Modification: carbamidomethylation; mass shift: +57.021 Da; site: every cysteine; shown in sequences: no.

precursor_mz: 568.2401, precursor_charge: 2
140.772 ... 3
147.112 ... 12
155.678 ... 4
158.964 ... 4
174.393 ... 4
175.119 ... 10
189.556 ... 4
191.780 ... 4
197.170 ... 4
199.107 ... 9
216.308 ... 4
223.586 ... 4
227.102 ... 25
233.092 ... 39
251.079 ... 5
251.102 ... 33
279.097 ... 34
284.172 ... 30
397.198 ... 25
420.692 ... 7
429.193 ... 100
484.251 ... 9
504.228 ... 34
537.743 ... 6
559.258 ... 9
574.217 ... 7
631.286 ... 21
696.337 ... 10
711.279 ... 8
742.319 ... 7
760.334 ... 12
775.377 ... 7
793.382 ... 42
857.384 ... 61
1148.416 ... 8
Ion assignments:
| m/z | ion |
|---|---|
| 147.11 | y1 |
| 199.11 | internal PE-CO |
| 227.10 | internal PE |
| 251.10 | a2 |
| 279.10 | b2 |
| 284.17 | y2 |
| 397.20 | y7-CH4SO(2+) |
| 429.19 | y7(2+) |
| 484.25 | y4 |
| 574.22 | internal PEM[Oxidation]AE |
| 631.29 | y5 |
| 711.28 | internal PEM[Oxidation]AEH |
| 742.32 | y6-H2O |
| 760.33 | y6 |
| 793.38 | y7-CH4SO |
| 857.38 | y7 |
Proposed peptide: YDPEM[Oxidation]AEHK
Confidence: confident, 99%
Modified residues: oxidation on M5
Monoisotopic mass: 1134.4652 Da
Intensity explained: 72%
Cleavages seen: 6 of 8
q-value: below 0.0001
Species: Bdellovibrio bacteriovorus
Neutral mass: 1134.466 Da
Order not shown by the fragments: Y1-D2, A6-E7

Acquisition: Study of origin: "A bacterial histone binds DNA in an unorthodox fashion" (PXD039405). Experimental condition: organism: Bdellovibrio bacteriovorus; material: cells; extract: whole cell extract; method: Q Exactive, HCD, 120 min gradient. The sample was digested using trypsin. MS2 fragmentation method: HCD.